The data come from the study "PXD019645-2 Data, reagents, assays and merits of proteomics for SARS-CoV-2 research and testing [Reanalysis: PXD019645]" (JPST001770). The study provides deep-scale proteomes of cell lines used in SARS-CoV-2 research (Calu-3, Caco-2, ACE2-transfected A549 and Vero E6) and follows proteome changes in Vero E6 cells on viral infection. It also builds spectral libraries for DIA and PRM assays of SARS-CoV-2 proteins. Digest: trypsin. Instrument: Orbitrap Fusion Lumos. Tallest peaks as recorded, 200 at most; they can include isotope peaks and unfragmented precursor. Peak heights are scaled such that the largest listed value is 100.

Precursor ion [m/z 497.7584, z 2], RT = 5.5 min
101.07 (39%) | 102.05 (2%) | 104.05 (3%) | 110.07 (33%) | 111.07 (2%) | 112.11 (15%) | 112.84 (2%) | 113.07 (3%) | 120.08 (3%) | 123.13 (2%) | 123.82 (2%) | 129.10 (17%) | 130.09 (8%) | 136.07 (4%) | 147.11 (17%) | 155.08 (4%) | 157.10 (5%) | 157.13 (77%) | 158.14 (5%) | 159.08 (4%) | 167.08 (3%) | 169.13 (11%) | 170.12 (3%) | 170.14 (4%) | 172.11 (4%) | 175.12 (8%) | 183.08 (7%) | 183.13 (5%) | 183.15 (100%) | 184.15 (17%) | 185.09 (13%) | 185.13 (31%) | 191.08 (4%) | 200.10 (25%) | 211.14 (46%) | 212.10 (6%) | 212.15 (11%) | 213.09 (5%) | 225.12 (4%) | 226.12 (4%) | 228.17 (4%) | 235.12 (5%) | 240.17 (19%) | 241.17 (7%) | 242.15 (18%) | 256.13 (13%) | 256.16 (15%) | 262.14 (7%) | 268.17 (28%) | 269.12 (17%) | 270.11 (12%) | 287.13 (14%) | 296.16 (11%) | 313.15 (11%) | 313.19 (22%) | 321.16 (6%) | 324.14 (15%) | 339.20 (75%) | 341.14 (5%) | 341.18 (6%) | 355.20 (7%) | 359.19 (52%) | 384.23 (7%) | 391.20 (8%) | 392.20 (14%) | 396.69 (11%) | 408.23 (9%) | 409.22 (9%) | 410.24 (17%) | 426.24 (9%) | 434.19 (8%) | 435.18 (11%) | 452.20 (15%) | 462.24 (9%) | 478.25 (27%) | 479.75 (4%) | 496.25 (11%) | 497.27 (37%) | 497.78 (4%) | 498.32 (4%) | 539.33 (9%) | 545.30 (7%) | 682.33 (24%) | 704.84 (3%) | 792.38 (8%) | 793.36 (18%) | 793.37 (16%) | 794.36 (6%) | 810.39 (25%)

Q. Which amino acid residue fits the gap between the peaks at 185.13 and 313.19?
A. The match is glutamine (Q): gap 128.06, residue mass 128.06.

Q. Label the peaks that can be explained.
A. 147.11 = y(1); 262.14 = y(2); 359.19 = y(3); 682.33 = y(5); 810.39 = y(6); 462.24 = y(7)^2+; 185.13 = b(2); 313.19 = b(3); 129.10 = y(1)-H2O; 130.09 = y(1)-NH3; 341.18 = y(3)-H2O; 792.38 = y(6)-H2O; 793.36 = y(6)-NH3; 396.69 = y(6)-H2O^2+; 296.16 = b(3)-NH3; 157.13 = a(2); 101.07 = immonium Q; 110.07 = immonium H; 111.07 = immonium H 13C; 158.14 = a(2) 13C; 794.36 = y(6)-NH3 13C

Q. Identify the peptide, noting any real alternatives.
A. ALQWHPDK, 0.98